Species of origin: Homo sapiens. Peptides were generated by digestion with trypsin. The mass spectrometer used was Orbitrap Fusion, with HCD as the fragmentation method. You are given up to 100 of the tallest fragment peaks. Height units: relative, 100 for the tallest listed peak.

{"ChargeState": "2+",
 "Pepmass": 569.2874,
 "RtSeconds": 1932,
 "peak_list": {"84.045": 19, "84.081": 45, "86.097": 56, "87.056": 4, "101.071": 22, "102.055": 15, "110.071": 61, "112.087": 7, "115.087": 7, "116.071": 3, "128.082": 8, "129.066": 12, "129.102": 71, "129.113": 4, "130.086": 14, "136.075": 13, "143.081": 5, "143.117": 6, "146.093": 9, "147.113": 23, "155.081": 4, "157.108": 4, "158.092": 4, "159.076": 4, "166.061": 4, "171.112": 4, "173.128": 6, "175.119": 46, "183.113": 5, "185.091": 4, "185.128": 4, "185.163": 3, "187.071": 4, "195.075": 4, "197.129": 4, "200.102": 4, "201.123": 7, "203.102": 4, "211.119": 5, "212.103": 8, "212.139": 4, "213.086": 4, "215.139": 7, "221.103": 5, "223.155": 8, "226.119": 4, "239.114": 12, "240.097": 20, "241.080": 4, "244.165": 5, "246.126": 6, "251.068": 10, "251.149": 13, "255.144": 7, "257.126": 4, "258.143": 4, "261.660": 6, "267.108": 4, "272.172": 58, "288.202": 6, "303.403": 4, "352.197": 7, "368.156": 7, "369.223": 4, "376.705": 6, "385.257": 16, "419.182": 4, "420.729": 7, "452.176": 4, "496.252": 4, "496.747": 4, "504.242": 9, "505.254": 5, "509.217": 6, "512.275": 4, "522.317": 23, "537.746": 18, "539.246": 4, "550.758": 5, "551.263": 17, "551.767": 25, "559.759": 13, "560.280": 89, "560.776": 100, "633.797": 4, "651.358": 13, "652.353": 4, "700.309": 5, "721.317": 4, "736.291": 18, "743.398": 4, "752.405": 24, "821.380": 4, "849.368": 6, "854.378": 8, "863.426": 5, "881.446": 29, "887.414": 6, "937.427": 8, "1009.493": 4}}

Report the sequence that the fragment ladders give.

The precursor ion (m/z 569.2874, charge 2+) has a neutral mass of 1136.560 Da.

The y series is read from the C-terminus and starts from water plus a proton (19.018):
y1 175.119: +156.101 = R
y2 272.172: +97.053 = P
y3 385.257: +113.085 = L/I
y4 522.317: +137.060 = H
y5 651.358: +129.041 = E
y6 752.405: +101.047 = T
y7 881.446: +129.041 = E
y8 1009.493: +128.047 = Q
Between the last y ion and the whole peptide (MH+): 128.07 = Q

The assignment is QQETEHIPR, and calculation gives its mass as 1136.557 Da. Caveat: nothing in these steps tells L from I.

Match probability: 99%
Fragment matches: 175.119 (y1), 272.172 (y2), 385.257 (y3), 522.317 (y4), 261.660 (y4^2), 651.358 (y5), 752.405 (y6), 376.705 (y6^2), 881.446 (y7), 1009.493 (y8), 505.254 (y8^2), 257.126 (b2), 157.108 (y1-H2O), 158.092 (y1-NH3), 255.144 (y2-NH3), 863.426 (y7-H2O), 496.252 (y8-H2O^2), 496.747 (y8-NH3^2), 239.114 (b2-H2O), 240.097 (b2-NH3), 368.156 (b3-H2O), 736.291 (b6-NH3), 849.368 (b7-NH3), 101.071 (a1), 560.280 (prec-H2O^2), 560.776 (prec-NH3^2), 223.155 (internal-HI-CO), 251.149 (internal-HI), 267.108 (internal-EH), 84.045 (imm. E-H2O), 86.097 (imm. L/I), 102.055 (imm. E), 110.071 (imm. H), 112.087 (imm. R-NH3), 129.113 (imm. R)